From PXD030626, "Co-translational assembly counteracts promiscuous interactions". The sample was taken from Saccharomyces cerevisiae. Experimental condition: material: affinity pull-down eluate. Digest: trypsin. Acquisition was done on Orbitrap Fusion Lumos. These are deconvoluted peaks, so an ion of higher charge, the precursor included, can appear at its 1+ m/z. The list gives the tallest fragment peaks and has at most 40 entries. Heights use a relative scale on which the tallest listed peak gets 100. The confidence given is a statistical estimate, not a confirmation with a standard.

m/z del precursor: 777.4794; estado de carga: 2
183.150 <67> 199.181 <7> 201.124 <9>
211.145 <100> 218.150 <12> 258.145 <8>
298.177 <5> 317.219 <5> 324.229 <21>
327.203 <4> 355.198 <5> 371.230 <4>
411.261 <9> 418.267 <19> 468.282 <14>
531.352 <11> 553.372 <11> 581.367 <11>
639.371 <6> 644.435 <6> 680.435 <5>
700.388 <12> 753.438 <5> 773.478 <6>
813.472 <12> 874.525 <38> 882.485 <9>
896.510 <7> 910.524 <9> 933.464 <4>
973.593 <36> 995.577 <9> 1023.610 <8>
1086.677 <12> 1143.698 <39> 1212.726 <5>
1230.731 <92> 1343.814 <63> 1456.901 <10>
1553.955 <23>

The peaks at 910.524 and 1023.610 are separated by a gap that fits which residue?
Here the gap is 113.086, a match for leucine or isoleucine (L/I) with its residue mass of 113.084.

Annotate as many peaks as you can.
218.15 -> y2 +AK | 317.22 -> y3 +V | 418.27 -> y4 +T | 531.35 -> y5 +I | 644.44 -> y6 +I | 773.48 -> y7 +E | 874.53 -> y8 +T | 973.59 -> y9 +V | 1086.68 -> y10 +L | 1143.70 -> y11 +G | 1230.73 -> y12 +S | 1343.81 -> y13 +I | 1456.90 -> y14 +L | 211.15 -> b2 +PL | 324.23 -> b3 +I | 411.26 -> b4 +S | 468.28 -> b5 +G | 581.37 -> b6 +L | 680.44 -> b7 +V | 910.52 -> b9 +TE | 1023.61 -> b10 +I | 201.12 -> y2-NH3 | 1212.73 -> y12-H2O | 183.15 -> a2 | 553.37 -> a6 | 1553.96 -> p | 258.15 -> int ISG | 371.23 -> int LISG

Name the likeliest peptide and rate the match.
* PLISGLVTEIITVAK (prob. 99%)

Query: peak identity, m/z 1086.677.
mz=1086.677; ion=y10; description=the last 10 residues (LVTEIITVAK), charge 1+